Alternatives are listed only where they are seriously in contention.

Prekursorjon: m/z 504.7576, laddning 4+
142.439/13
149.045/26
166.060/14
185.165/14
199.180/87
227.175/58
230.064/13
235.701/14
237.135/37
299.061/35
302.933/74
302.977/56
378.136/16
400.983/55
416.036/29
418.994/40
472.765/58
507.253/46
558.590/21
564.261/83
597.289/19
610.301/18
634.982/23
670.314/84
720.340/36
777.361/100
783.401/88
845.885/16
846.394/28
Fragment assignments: 472.765: y8++, 610.301: y10++ +C[Carbamidomethyl]D, 720.340: y12++ +GY, 777.361: y13++ +N, 845.885: y14++ +H, 564.261: y14+++, 597.289: y15+++ +V, 634.982: y16+++ +I, 227.175: b2 +LI, 199.180: a2, 237.135: internal-VH, 846.394: y14++ M+1
Best match: LIVHNGYC[Carbamidomethyl]DGRSERNLL
Confidence: 90%
PTMs: carbamidomethylation on C8; Molecular formula: C85H138N28O27S; Theoretical neutral mass: 2015.0007 Da; Share of listed intensity explained: 47%

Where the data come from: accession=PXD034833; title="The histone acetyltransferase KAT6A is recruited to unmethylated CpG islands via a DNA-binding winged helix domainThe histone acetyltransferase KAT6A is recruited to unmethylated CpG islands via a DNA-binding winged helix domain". Sample from Homo sapiens. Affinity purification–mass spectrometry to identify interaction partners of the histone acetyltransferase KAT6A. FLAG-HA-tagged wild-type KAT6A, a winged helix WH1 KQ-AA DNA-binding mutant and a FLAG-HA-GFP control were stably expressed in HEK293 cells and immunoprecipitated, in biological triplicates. Sample conditions: strain: HEK293; material: cells; extract: FLAG immunoprecipitation. Peptides were produced with trypsin as the protease. The measurements used Q Exactive HF as the mass spectrometer and HCD for fragmentation.